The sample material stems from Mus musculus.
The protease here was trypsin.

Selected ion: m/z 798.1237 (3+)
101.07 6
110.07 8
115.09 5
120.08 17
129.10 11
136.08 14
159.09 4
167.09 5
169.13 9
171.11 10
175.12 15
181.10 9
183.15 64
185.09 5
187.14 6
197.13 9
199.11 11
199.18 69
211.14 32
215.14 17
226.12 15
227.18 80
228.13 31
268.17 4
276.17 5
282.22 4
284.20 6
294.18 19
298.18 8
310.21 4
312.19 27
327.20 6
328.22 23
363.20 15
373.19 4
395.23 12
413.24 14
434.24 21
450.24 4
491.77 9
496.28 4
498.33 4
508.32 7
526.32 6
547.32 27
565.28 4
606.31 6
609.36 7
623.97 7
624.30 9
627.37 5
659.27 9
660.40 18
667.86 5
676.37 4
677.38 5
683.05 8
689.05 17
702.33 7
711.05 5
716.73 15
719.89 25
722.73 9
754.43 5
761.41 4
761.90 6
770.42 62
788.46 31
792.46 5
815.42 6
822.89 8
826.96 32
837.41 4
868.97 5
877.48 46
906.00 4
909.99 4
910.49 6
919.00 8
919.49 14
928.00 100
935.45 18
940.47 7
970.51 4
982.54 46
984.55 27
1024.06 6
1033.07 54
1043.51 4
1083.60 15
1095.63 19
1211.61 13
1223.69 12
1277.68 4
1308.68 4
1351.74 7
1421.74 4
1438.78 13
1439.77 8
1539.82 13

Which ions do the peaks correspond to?
y1 175.12, y2 276.17, y3 363.20, y4 434.24, y5 547.32, y6 660.40, y7 788.46, y8 982.54, y8++ 491.77, y9 1095.63, y10 1223.69, y11 1351.74, y11++ 676.37, y12 1438.78, y12++ 719.89, y13 1539.82, y13++ 770.42, y14++ 826.96, y15++ 877.48, y16++ 928.00, y17++ 984.55, y18++ 1033.07, y18+++ 689.05, y19++ 1083.60, y19+++ 722.73, b2 227.18, b3 328.22, y11-NH3++ 667.86, y12-NH3 1421.74, y13-H2O++ 761.41, y13-NH3++ 761.90, y15-NH3++ 868.97, y16-H2O++ 919.00, y16-NH3++ 919.49, b3-H2O 310.21, a2 199.18, TP-CO internal 171.11, TP-H2O internal 181.10, PI-CO internal 183.15, LT-CO internal 187.14, LT-H2O internal 197.13, TP internal 199.11, PI internal 211.14, LT internal 215.14, LTP-H2O internal 294.18, LTP internal 312.19, TPIT internal 413.24, PITTL internal 526.32, PITTLT internal 627.37, imm(Q) 101.07, imm(H) 110.07

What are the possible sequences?
LLTPITTLTSQQIH[Carbamidomethyl]QILASTR
P(correct): 90%
Runners-up: nothing close